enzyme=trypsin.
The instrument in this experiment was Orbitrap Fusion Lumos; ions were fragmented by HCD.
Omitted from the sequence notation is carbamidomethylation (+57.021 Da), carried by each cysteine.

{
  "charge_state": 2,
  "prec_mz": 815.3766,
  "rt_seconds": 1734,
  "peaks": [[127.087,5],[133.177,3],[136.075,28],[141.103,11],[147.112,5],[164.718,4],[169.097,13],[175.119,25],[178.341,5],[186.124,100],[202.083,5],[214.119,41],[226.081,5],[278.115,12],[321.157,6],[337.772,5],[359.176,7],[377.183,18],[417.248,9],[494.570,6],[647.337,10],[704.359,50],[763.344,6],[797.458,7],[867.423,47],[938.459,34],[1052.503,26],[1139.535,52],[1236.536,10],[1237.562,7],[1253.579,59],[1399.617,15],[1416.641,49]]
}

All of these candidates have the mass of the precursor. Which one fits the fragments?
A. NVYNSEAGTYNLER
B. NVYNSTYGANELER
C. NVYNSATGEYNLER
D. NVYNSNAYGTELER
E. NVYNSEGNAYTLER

Best fit: D
Matching the b and y ions to the spectrum gives 8 for A, 8 for B, 8 for C, 13 for D and 8 for E.

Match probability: 0.99
Fragment annotation: {"a2": 186.124, "y11": 1253.579, "y10": 1139.535, "y6": 704.359, "y12": 1416.641, "y7": 867.423, "b2": 214.119, "y8": 938.459, "immonium Y": 136.075, "y9": 1052.503, "y1": 175.119, "b3": 377.183, "y12-NH3": 1399.617, "int. YN": 278.115, "y5": 647.337, "y3": 417.248, "b3-H2O": 359.176, "b7": 763.344, "int. NS": 202.083}